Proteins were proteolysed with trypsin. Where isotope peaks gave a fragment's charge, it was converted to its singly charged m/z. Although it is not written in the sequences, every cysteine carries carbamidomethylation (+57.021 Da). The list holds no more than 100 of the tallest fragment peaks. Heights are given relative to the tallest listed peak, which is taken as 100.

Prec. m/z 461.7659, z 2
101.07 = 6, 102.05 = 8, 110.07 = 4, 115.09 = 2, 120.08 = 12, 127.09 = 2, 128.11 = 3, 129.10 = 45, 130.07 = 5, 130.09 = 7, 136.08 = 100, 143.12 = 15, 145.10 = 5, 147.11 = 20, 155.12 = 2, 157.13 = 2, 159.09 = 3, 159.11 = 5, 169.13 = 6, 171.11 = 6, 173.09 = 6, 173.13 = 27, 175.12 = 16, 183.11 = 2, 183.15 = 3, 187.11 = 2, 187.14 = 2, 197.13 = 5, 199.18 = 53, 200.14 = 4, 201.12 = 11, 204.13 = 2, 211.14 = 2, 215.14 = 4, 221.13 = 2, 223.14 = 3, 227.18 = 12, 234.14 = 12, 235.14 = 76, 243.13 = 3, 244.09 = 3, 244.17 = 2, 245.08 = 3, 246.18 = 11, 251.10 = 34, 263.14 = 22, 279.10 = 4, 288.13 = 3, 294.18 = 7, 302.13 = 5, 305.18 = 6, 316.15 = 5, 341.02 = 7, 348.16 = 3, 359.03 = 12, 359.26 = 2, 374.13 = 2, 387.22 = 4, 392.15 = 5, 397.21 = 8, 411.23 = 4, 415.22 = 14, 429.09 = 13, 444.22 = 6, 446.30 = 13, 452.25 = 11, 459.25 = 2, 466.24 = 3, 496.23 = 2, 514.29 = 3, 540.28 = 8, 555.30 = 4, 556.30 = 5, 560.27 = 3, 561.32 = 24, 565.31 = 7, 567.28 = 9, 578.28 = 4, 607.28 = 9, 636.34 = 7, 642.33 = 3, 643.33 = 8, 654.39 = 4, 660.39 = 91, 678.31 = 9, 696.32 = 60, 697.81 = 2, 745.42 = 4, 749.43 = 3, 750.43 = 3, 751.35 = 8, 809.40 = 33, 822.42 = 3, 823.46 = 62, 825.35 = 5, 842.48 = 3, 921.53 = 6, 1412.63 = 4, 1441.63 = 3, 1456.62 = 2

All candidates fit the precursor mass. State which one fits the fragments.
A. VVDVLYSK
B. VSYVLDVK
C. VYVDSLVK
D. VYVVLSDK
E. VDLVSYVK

C.

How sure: confident
Fragment ions: 147.11 y1, 246.18 y2, 359.26 y3, 446.30 y4, 561.32 y5, 660.39 y6, 823.46 y7, 263.14 b2, 129.10 y1-H2O, 130.09 y1-NH3, 215.14 y4-NH3++, 235.14 a2, 302.13 internal VDS, 316.15 internal DSL, 415.22 internal VDSL, 136.08 imm. Y